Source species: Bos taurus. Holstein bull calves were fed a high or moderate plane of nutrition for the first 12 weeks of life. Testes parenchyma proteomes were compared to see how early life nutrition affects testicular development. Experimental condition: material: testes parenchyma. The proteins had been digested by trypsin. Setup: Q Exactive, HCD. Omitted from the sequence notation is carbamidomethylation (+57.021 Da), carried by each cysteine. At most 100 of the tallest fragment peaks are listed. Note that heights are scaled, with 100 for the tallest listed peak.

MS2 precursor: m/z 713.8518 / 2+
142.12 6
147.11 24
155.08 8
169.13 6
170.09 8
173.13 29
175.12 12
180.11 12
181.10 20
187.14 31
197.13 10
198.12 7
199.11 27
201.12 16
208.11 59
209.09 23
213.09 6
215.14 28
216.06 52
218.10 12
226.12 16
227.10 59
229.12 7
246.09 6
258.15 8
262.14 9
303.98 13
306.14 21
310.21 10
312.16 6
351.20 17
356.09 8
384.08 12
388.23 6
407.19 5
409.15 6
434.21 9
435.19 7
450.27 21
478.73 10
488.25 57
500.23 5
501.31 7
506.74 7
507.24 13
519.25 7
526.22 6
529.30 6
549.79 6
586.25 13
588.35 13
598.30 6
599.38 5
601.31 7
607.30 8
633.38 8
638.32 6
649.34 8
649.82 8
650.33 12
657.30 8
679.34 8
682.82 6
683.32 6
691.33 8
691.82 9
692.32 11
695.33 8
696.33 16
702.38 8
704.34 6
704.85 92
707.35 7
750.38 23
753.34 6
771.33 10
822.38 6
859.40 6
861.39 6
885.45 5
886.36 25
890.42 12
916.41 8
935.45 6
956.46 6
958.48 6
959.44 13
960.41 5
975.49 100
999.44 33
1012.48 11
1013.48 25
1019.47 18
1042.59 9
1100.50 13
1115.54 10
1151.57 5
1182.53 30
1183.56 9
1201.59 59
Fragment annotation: [(147.11, "y1"), (198.12, "a2"), (208.11, "b2-H2O"), (209.09, "b2-NH3"), (226.12, "b2"), (306.14, "b3-NH3"), (351.20, "y3"), (434.21, "b4-H2O"), (435.19, "b4-NH3"), (450.27, "y4"), (488.25, "y9^2"), (601.31, "y11^2"), (649.82, "y12^2"), (679.34, "y6"), (704.85, "prec-H2O^2"), (750.38, "y7"), (960.41, "b9-NH3"), (975.49, "y9"), (1201.59, "y11")]
Rank 1: QPPEPQANDVGFK
ID confidence: very strong
Alternative assignments: none
Elemental formula: C63H95N17O21 | Bond coverage: 8 of 12 | Protein match: A-kinase anchoring protein 12 (AKAP12, A0A3Q1MSB2) | Protein's organism: Bos taurus | Observed mass: 1425.689 Da | Specificity: one end was not made by the enzyme | Stretches of unproven order: P3-E4, P5-Q6, N8-D9, G11-F12